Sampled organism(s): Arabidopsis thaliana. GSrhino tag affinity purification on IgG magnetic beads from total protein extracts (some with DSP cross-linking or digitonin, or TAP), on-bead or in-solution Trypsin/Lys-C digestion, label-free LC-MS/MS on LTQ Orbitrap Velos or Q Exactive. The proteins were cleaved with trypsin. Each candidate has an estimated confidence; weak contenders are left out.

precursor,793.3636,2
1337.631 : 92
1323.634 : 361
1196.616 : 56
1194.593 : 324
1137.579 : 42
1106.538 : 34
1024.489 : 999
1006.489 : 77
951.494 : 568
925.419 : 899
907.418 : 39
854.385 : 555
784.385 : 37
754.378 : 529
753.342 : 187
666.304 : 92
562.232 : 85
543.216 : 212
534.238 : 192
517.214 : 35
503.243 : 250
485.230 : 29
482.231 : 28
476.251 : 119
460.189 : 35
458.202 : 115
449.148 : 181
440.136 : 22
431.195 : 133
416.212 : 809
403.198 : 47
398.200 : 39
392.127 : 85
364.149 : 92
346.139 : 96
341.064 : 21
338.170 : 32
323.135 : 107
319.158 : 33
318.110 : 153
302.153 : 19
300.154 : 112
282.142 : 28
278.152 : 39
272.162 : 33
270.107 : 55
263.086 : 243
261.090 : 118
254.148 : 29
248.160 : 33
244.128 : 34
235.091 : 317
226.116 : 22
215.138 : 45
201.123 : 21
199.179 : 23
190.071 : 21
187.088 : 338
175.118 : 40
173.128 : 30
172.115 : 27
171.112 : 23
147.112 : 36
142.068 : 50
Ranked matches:
1. MMEGIVATSYSPGDK: confident, 99%
Mods: none
Calculated mass: 1584.7164 Da
Precursor mass error: -2.4 ppm
Explained intensity: 68%
Backbone bonds with an ion: 12 of 14
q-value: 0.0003
Neutral mass: 1584.713 Da
Residues whose order the peaks leave open: G13-D14
Ions assigned: y1 at 147.112; internal GI at 171.112; a2 at 235.091; y2-H2O at 244.128; internal ME at 261.090; b2 at 263.086; internal PGD at 270.107; internal EGI-H2O at 282.142; internal EGI at 300.154; internal MEG at 318.110; y3 at 319.158; b3 at 392.127; y4-H2O at 398.200; y4 at 416.212; internal MEGI at 431.195; b4 at 449.148; y5-H2O at 485.230; y5 at 503.243; a5 at 534.238; b5 at 562.232; y6 at 666.304; y7 at 753.342; y8 at 854.385; y9-H2O at 907.418; y9 at 925.419; y10-H2O at 1006.489; y10 at 1024.489; y11 at 1137.579; y12 at 1194.593; y13 at 1323.634